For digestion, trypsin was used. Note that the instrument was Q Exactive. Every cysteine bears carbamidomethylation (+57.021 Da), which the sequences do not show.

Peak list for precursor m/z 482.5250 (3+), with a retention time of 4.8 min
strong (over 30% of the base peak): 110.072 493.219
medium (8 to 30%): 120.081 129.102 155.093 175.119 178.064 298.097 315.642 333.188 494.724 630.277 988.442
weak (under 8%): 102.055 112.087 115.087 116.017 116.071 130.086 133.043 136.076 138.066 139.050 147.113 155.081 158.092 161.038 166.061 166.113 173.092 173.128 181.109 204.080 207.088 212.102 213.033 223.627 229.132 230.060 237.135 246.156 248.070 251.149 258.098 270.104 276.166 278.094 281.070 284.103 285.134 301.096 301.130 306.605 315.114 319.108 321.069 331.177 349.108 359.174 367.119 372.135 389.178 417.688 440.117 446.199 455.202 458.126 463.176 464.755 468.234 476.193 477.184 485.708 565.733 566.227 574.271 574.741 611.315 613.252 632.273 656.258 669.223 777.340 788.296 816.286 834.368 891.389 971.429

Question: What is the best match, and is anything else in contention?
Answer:
#1 HCCPGGFHCSAR: 0.99

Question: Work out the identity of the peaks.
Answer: 110.072 imm H | 112.087 imm R-17 | 120.081 imm F | 133.043 imm C(cam) | 155.081 internal PG | 158.092 y1-17 | 175.119 y1 | 212.102 internal PGG | 229.132 y2-17 | 230.060 internal CS-18 | 246.156 y2 | 248.070 internal CS | 270.104 a2 | 278.094 b4^2 | 285.134 internal FH | 298.097 b2 | 301.096 internal CSA-18 | 306.605 b5^2 | 315.114 internal CPG | 315.642 y5^2 | 319.108 internal CSA | 321.069 internal CC | 333.188 y3 | 359.174 internal PGGF | 372.135 internal CPGG | 389.178 y6^2 | 417.688 y7^2 | 440.117 b3-18 | 446.199 y8^2 | 458.126 b3 | 476.193 y4-17 | 493.219 y4 | 494.724 y9^2 | 565.733 y10-18^2 | 566.227 y10-17^2 | 574.741 y10^2 | 613.252 y5-17 | 630.277 y5 | 656.258 internal PGGFHC | 669.223 b6 | 777.340 y6 | 788.296 a7 | 816.286 b7 | 834.368 y7 | 891.389 y8 | 988.442 y9

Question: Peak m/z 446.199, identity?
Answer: m/z 446.199 is due to y8^2, that is, the last 8 residues (GGFHCSAR), charge 2+.

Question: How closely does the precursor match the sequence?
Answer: The expected m/z is 482.5255, making the error -1.1 ppm.

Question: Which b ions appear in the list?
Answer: b2, b3, b4, b5, b6 and b7.

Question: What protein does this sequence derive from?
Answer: Progranulin (Grn, P28798), residues 553 to 564.